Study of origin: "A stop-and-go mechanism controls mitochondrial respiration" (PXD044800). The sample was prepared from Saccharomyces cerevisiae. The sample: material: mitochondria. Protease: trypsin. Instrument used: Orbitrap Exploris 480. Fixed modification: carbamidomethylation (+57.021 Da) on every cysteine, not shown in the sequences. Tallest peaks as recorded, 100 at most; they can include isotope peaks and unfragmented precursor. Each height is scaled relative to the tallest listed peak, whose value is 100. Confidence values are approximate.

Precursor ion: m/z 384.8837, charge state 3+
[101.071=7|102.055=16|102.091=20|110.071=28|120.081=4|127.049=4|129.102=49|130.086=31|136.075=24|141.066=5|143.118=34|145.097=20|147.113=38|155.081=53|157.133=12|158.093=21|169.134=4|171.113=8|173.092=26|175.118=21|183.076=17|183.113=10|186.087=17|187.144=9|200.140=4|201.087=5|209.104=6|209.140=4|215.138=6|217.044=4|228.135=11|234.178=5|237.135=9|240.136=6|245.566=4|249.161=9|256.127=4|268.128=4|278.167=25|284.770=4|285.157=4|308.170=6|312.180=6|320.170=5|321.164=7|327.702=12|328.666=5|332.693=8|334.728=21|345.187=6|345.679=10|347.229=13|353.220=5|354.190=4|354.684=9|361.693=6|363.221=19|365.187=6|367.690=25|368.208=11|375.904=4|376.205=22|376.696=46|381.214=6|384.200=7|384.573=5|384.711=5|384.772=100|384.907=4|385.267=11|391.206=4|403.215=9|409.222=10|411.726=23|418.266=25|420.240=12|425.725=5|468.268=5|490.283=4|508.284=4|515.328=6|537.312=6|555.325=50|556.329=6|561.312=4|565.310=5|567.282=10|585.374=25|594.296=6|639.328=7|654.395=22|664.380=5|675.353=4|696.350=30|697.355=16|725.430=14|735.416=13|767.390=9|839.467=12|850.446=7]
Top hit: EALNAVHATVK (99%)
Modified residues: none
Formula: C50H85N15O16
Error: -0.5 ppm
Matched intensity: 35%
Cleavages seen: 8 of 10
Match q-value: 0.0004
Species: Saccharomyces cerevisiae
What each peak is: y5 = 555.325, y1-H2O = 129.102, y1 = 147.113, y1-NH3 = 130.086, H immonium = 110.071, a2 = 173.092, y5++ = 278.167, y4 = 418.266, y8-NH3++ = 411.726, y6 = 654.395, y7++ = 363.221, b2-H2O = 183.076, a1 = 102.055, y7 = 725.430, y3 = 347.229, y8++ = 420.240, y6++ = 327.702, y8 = 839.467, internal VHAT = 409.222, internal AVH = 308.170, y5 isotope = 556.329, y5-H2O = 537.312, b2 = 201.087, y9-NH3++ = 468.268, internal NAV = 285.157